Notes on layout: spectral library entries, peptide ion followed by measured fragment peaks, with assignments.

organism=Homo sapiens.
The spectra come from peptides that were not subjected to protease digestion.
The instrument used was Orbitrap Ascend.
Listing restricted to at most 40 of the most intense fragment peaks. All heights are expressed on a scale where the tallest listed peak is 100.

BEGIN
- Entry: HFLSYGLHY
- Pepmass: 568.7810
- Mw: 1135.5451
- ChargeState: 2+
mass/charge,norm. int. %,Ion
110.071,100,Imm-H
120.081,25,Imm-F
129.102,13,
132.102,12,
136.076,42,Imm-Y
182.082,10,y1
184.074,11,
203.140,17,
231.098,16,
249.161,15,
257.140,36,a2
272.177,9,
285.135,56,b2
301.130,9,y2-H2O
319.140,54,y2
380.210,17,b3-H2O
459.220,15,
467.258,18,
487.249,12,
540.370,9,
671.354,11,
705.340,19,b6
720.350,43,
739.347,16,y6
790.430,16,a7
814.464,13,
818.421,57,b7
833.434,26,
834.438,76,
842.421,9,
852.426,64,y7
878.461,11,
904.512,13,
907.558,10,
932.510,20,
933.507,57,
955.480,32,b8
999.487,32,y8
1000.506,21,
1004.543,10,
END
Certainty: secure

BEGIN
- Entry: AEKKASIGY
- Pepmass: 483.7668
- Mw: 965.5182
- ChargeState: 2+
mass/charge,norm. int. %,Ion
110.071,4,
112.051,11,
119.227,3,
120.081,5,
123.044,4,
124.251,3,
126.548,4,
129.102,19,
135.035,7,
136.062,17,
136.076,15,Imm-Y
152.057,19,
155.082,8,
162.500,4,
165.055,5,
173.093,12,a2
176.659,4,
182.081,16,y1
186.087,4,
187.071,4,
193.098,11,
201.087,9,b2
239.103,23,y2
269.098,6,
331.099,13,
350.722,6,
352.669,7,
383.726,5,y7^2
385.207,13,
466.201,8,
466.244,9,
638.351,8,y6
702.343,11,
728.428,8,b7
766.447,18,y7
775.920,6,
785.454,8,b8
965.594,15,
966.526,100,prec
END
Certainty: secure

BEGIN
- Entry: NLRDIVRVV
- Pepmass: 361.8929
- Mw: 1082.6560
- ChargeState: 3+
mass/charge,norm. int. %,Ion
120.058,39,
120.081,8,
133.086,7,
135.027,8,
169.087,10,
200.140,9,a2
201.124,9,
203.104,11,
221.077,6,
239.150,9,
263.162,9,
273.133,23,
275.654,7,
280.156,19,
281.140,10,
299.151,8,
309.134,10,
327.146,16,
344.164,6,
345.155,11,
356.232,8,y3-NH3
373.256,78,y3
379.239,12,
404.744,7,
417.238,7,
433.767,7,
435.781,7,
440.228,17,
457.254,11,
465.208,22,
472.324,100,y4
482.239,21,b4-NH3
499.264,13,b4
550.295,6,
553.313,12,
578.296,8,
700.441,14,y6
856.534,35,y7
969.618,64,y8
979.602,90,
END
Certainty: secure

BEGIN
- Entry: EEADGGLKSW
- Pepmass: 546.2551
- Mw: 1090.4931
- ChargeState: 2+
mass/charge,norm. int. %,Ion
129.102,59,
133.032,9,
150.058,14,
159.092,14,Imm-W
188.071,60,
195.076,21,
205.097,25,y1
213.087,24,
231.098,44,a2
241.082,41,b2-H2O
242.187,12,internal LK
244.093,11,internal ADG
245.077,11,
259.093,27,b2
265.086,22,
284.125,9,
292.129,44,y2
312.119,21,b3-H2O
343.162,9,internal DGGL
344.128,14,
356.230,11,internal GGLK
381.141,19,
414.200,10,
420.225,45,y3
427.147,11,b4-H2O
443.261,15,
523.181,10,
533.308,16,y4
541.190,32,b6-H2O
581.221,16,
590.330,24,y5
599.232,12,
629.329,19,
647.351,100,y6
744.369,9,y7-H2O
762.378,78,y7
815.408,12,y8-H2O
833.417,85,y8
869.398,15,b9-H2O
924.341,15,
END
Certainty: secure